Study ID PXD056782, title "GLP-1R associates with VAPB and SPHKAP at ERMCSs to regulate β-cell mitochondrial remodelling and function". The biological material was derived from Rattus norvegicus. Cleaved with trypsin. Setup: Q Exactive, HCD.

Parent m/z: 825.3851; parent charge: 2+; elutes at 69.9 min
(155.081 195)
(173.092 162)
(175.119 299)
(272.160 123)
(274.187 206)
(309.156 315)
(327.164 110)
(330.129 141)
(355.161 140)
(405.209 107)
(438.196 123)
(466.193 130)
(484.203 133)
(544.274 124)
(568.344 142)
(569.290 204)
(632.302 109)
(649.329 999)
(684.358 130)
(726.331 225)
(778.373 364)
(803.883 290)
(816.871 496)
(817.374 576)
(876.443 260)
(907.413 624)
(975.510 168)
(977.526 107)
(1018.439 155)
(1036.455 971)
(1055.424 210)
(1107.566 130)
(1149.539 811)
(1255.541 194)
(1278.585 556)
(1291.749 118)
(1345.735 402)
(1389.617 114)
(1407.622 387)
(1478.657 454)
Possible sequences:
1. [Carbamyl]-KAEELEEEPFTER: probable
Modifications: carbamylation on the N-terminus
Calculated monoisotopic mass: 1648.7580 Da
Explained intensity: 67%
Bonds covered: 10 of 12
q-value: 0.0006
Neutral mass: 1648.756 Da
Annotation: 175.119 y1+, 405.209 y3+, 649.329 y5+, 778.373 y6+, 907.413 y7+, 1036.455 y8+, 1149.539 y9+, 1278.585 y10+, 1407.622 y11+, 1478.657 y12+, 632.302 y5-NH3+, 1018.439 y8-H2O+, 1389.617 y11-H2O+, 355.161 b3-NH3+, 484.203 b4-NH3+, 726.331 b6-NH3+, 816.871 precursor-NH3++, 330.129 AEE internal, 817.374 precursor-NH3++ iso1